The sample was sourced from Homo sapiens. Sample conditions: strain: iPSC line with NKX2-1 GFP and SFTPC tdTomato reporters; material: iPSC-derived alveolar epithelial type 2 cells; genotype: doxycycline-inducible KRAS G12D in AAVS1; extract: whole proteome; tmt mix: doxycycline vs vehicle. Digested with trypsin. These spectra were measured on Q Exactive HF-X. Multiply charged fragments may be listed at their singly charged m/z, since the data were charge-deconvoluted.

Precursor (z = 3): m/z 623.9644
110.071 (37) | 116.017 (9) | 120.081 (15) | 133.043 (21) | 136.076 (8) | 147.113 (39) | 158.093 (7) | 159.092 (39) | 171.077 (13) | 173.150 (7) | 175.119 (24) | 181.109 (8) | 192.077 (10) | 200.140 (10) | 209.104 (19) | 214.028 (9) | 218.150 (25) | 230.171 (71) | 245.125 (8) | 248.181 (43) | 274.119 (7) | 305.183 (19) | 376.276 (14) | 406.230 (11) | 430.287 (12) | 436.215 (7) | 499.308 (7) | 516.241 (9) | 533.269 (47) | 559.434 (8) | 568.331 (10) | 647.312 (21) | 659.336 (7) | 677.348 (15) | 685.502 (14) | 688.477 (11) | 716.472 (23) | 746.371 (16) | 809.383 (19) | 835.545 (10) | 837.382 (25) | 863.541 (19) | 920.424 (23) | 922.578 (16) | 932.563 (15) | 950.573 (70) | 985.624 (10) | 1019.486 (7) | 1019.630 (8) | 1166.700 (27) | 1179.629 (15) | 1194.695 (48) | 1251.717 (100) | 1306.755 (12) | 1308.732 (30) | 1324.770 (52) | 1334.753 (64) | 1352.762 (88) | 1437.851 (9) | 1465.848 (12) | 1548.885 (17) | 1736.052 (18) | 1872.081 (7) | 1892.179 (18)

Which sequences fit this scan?
[+229.1629]-LSC[+57.0215]SC[+57.0215]ISWNPSSSR [near certain]

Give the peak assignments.
230.171 [whole tag]; 533.269 [y5]; 159.092 [imm W]; 837.382 [b5]; 175.119 [y1]; 920.424 [y8]; 647.312 [y6]; 133.043 [imm C(cam)]; 809.383 [a5]; 677.348 [b4]; 430.287 [b2]; 516.241 [y5-NH3]; 245.125 [y2-NH3]; 436.215 [y4]; 1019.486 [b7-H2O]; 158.093 [y1-NH3]; 659.336 [b4-H2O]

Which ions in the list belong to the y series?
y1, y4, y5, y6 and y8.

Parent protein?
Nucleoporin SEH1 (SEH1L, Q96EE3), residues 163 to 176.

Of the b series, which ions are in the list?
b2, b4 and b5.

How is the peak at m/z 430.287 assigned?
At m/z 430.287 the ion is b2, which denotes the first 2 residues (LS), charge 1+.